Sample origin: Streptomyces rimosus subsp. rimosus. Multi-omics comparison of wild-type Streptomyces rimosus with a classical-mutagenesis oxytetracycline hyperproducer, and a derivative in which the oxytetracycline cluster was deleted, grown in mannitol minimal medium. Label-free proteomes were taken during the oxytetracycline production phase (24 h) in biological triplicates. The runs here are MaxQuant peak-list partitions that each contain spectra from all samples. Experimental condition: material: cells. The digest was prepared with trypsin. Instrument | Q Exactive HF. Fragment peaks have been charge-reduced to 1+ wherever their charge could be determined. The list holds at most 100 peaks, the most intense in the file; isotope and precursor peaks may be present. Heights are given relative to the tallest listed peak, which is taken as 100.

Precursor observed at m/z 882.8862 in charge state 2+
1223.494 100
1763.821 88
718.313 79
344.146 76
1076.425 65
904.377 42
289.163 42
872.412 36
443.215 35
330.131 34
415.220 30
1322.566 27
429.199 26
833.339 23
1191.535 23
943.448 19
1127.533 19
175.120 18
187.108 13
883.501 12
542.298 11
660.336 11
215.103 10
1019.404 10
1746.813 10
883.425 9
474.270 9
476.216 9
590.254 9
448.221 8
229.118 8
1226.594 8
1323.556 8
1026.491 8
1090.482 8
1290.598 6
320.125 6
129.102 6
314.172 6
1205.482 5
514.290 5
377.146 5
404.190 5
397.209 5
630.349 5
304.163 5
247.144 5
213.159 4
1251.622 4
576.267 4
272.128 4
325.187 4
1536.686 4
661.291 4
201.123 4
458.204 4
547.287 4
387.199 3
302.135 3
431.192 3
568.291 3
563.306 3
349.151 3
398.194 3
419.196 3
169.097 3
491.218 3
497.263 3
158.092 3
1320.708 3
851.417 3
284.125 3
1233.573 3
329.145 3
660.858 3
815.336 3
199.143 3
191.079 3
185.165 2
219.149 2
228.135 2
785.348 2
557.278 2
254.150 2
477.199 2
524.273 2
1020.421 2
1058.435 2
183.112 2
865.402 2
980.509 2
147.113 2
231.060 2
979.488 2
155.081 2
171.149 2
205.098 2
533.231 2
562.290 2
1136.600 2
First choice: IDDVVFGDAN(deam)GAGEDNR [99%]
Monoisotopic mass: 1763.7598 Da
Precursor error: -1.1 ppm
Explained intensity: 61%
Bonds covered: 15 of 16
Identified fragments: y1-NH3 158.09; VV-CO internal 171.15; y1 175.12; DV-CO internal 187.11; VV internal 199.14; a2 201.12; FG internal 205.10; DV internal 215.10; VF-CO internal 219.15; b2 229.12; DD internal 231.06; VF internal 247.14; y2 289.16; VFG internal 304.16; DVV internal 314.17; FGD internal 320.13; DDV internal 330.13; b3 344.15; y3 404.19; a4 415.22; VFGD internal 419.20; DDVV internal 429.20; b4 443.22; b5-H2O 524.27; y4 533.23; y5 590.25; y6 661.29; y7 718.31; y8-H2O 815.34; y8 833.34; y9 904.38; y10 1019.40; y11 1076.43; y12-H2O 1205.48; y12 1223.49; y13 1322.57